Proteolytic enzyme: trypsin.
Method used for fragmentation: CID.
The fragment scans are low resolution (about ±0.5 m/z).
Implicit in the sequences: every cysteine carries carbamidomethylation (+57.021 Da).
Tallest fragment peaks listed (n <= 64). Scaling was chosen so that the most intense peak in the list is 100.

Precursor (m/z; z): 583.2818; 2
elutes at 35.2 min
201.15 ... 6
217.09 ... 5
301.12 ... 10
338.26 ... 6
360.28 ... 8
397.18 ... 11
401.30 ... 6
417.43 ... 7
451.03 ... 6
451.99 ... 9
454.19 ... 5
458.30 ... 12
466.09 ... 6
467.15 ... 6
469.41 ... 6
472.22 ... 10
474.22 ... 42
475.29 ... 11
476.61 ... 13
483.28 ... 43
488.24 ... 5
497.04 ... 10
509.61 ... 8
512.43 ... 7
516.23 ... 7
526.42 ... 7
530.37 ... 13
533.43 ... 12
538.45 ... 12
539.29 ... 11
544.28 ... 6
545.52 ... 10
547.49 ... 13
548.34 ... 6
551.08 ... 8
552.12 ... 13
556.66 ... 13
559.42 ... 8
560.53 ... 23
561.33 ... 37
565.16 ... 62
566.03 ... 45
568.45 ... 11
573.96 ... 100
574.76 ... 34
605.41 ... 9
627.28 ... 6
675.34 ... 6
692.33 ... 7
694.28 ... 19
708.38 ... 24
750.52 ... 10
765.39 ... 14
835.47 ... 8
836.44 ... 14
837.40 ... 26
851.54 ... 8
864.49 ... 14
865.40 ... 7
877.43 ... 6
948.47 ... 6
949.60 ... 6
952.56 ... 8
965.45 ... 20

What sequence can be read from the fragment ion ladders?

The uncharged mass of the precursor at m/z 583.2818 (2+) is 1164.549 Da.

y series read C-terminus first; origin at water plus a proton (19.018):
y ion 360.28: +341.26 = an open gap
y ion 474.22: +113.94 = N
y ion 561.33: +87.11 = S
y ion 708.38: +147.05 = F
y ion 837.40: +129.02 = E
y ion 965.45: +128.05 = K/Q
Gap between the last y ion and the whole peptide (MH+): 200.11 = a mass that would fit A + E, or L/I + S, or T + V

b series, N-terminal end first, starting from the mass of a proton (1.007):
b2 201.15: +200.14 = a mass that would fit A + E, or L/I + S, or T + V
b4 458.30: +257.15 = a mass that would fit A + W, or C(+57.02) + P, or E + K/Q, or R + T
b5 605.41: +147.11 = F
b6 692.33: +86.92 = S
b8 877.43: +185.10 = a mass that would fit A + N, or G + K/Q
Remainder from the last b ion to MH+ minus water: 270.12 = a mass that would fit N + R

Between the cleavages of b 877.43 and y 360.28, by the precursor mass: 71.15 = A

From these steps alone: [gap 200.14](K/Q)EFSNA[gap 270.12].

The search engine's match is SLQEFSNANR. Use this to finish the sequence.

200.14 = SL (calculated 200.116)
270.12 = NR (calculated 270.144)
Peptide mass: 1164.552 Da (calculated).

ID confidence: very high, 99%
Ion assignments:
360.28 y3
474.22 y4
561.33 y5
708.38 y6
837.40 y7
965.45 y8
483.28 y8^2
201.15 b2
458.30 b4
605.41 b5
692.33 b6
877.43 b8
544.28 y5-17
948.47 y8-17
675.34 b6-17
301.12 a3
573.96 precursor-18^2
475.29 y4+i